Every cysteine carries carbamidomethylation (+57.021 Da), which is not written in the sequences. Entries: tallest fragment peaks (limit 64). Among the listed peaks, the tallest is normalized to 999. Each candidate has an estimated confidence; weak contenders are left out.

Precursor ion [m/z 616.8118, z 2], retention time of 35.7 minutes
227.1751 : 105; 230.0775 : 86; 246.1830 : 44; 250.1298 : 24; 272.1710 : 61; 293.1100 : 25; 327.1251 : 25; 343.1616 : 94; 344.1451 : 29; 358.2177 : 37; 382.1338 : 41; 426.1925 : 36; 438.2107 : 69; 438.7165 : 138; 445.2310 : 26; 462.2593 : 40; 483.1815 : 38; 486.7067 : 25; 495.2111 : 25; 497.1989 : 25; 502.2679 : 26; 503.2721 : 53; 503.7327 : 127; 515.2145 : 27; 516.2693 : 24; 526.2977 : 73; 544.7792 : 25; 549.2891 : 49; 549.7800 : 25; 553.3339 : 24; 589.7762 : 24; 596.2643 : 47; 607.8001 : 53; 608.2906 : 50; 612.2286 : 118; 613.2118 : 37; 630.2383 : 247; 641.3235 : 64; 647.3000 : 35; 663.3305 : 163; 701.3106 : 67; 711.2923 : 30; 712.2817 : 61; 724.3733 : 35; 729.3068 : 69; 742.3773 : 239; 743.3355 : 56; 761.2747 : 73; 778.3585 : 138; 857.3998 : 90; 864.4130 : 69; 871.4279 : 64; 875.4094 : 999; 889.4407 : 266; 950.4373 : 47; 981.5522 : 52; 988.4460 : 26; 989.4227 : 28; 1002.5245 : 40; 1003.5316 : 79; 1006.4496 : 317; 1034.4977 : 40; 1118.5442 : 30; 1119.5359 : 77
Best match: ILMPDNSTDVK (99%)
PTMs: none
Chemical formula: C52H89N13O19S
Precursor mass error: -2.3 ppm
Share of listed intensity explained: 53%
Backbone bonds with an ion: 8 of 10
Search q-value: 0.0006
Measured neutral mass: 1231.609 Da
Order not shown by the fragments: T8-D9, V10-K11
Annotated peaks:
227.1751 : 105 (b2); 230.0775 : 86 (internal DN); 246.1830 : 44 (y2); 250.1298 : 24 (unknown); 272.1710 : 61 (unknown); 293.1100 : 25 (unknown); 327.1251 : 25 (unknown); 343.1616 : 94 (unknown); 344.1451 : 29 (unknown); 358.2177 : 37 (b3); 382.1338 : 41 (unknown); 426.1925 : 36 (unknown); 438.2107 : 69 (y8²⁺); 438.7165 : 138 (unknown); 445.2310 : 26 (y4-NH3); 462.2593 : 40 (y4); 483.1815 : 38 (unknown); 486.7067 : 25 (unknown); 495.2111 : 25 (y9-NH3²⁺); 497.1989 : 25 (unknown); 502.2679 : 26 (unknown); 503.2721 : 53 (unknown); 503.7327 : 127 (y9²⁺); 515.2145 : 27 (unknown); 516.2693 : 24 (unknown); 526.2977 : 73 (unknown); 544.7792 : 25 (unknown); 549.2891 : 49 (y5); 549.7800 : 25 (unknown); 553.3339 : 24 (unknown); 589.7762 : 24 (unknown); 596.2643 : 47 (unknown); 607.8001 : 53 (precursor-H2O²⁺); 608.2906 : 50 (precursor-NH3²⁺); 612.2286 : 118 (unknown); 613.2118 : 37 (unknown); 630.2383 : 247 (internal PDNSTD); 641.3235 : 64 (unknown); 647.3000 : 35 (unknown); 663.3305 : 163 (y6); 701.3106 : 67 (unknown); 711.2923 : 30 (unknown); 712.2817 : 61 (unknown); 724.3733 : 35 (unknown); 729.3068 : 69 (unknown); 742.3773 : 239 (unknown); 743.3355 : 56 (unknown); 761.2747 : 73 (unknown); 778.3585 : 138 (y7); 857.3998 : 90 (y8-H2O); 864.4130 : 69 (unknown); 871.4279 : 64 (unknown); 875.4094 : 999 (y8); 889.4407 : 266 (unknown); 950.4373 : 47 (unknown); 981.5522 : 52 (unknown); 988.4460 : 26 (y9-H2O); 989.4227 : 28 (y9-NH3); 1002.5245 : 40 (unknown); 1003.5316 : 79 (unknown); 1006.4496 : 317 (y9); 1034.4977 : 40 (unknown); 1118.5442 : 30 (unknown); 1119.5359 : 77 (y10)

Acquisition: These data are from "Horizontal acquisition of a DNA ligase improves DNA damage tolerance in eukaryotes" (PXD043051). The sample comes from Adineta vaga. Recorded for this sample: material: whole animal soluble protein extract. Proteins were subjected to digestion with trypsin. The experiment used timsTOF Pro as its mass spectrometer.